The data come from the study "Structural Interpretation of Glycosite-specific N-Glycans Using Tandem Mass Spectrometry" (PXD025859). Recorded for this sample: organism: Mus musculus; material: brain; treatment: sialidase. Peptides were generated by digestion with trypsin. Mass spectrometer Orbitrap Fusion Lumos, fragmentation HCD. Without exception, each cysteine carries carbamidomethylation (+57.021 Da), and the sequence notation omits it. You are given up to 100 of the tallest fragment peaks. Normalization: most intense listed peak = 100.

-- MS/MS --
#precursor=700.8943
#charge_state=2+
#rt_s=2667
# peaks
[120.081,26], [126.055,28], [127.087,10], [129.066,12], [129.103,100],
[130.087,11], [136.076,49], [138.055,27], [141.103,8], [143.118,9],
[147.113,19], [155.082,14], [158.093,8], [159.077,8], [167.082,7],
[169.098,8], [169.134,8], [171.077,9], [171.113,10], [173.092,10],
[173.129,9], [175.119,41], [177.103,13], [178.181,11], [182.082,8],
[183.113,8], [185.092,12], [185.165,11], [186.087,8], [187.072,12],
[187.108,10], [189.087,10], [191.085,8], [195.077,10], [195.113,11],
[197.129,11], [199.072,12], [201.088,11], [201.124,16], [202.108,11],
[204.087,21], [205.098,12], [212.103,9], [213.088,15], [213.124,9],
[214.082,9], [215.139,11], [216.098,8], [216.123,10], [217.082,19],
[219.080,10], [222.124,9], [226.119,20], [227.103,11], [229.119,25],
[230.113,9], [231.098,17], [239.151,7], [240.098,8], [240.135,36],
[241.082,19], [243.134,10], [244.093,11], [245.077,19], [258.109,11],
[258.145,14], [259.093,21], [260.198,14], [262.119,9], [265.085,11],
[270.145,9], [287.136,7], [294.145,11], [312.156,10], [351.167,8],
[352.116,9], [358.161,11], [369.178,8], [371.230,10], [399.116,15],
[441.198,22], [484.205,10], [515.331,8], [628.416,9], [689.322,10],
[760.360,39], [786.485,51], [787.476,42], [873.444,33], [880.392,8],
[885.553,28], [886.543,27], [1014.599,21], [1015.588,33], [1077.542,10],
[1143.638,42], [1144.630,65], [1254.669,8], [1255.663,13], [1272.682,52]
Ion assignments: 175.119 = y1 | 515.331 = y4 | 628.416 = y5 | 786.485 = y7 | 885.553 = y8 | 1014.599 = y9 | 1143.638 = y10 | 1272.682 = y11 | 258.145 = b2 | 158.093 = y1-NH3 | 1254.669 = y11-H2O | 1255.663 = y11-NH3 | 240.135 = b2-H2O | 369.178 = b3-H2O | 358.161 = internal EEV | 371.230 = internal VSAI
Assignment: KQ[Deamidated]EEVSAIVIQR
Match confidence: weak
Competing matches: KQ[Deamidated]EEVSALVIQR (weak)
Precursor neutral mass: 1399.774 Da